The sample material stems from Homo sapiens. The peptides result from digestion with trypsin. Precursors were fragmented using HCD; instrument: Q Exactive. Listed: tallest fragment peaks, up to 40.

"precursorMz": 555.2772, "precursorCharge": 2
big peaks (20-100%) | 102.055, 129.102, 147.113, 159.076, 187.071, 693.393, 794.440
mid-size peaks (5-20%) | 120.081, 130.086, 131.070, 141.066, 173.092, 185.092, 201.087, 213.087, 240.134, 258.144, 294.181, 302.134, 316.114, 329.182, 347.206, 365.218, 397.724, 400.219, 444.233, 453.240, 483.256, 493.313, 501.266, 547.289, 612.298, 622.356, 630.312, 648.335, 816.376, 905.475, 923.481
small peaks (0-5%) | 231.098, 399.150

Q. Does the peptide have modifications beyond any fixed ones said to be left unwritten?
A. Negative.

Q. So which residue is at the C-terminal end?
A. K (lysine).

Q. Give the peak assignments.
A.
imm(E): 102.055
imm(F): 120.081
y1-H2O: 129.102
y1-NH3: 130.086
y1: 147.113
a2: 159.076
int(TA): 173.092
b2: 187.071
int(AE): 201.087
int(ET-H2O): 213.087
int(ET): 231.098
int(EK-H2O): 240.134
int(EK): 258.144
y2: 294.181
int(AET): 302.134
b3: 316.114
int(AEK): 329.182
y3-H2O: 347.206
y3: 365.218
y7^2+: 397.724
b4-H2O: 399.150
int(AEKA): 400.219
y8-H2O^2+: 453.240
y4: 493.313
y5: 622.356
y6: 693.393
y7: 794.440
b8: 816.376
y8-H2O: 905.475
y8: 923.481

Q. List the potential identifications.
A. DAETAEKAFK
Estimated confidence: high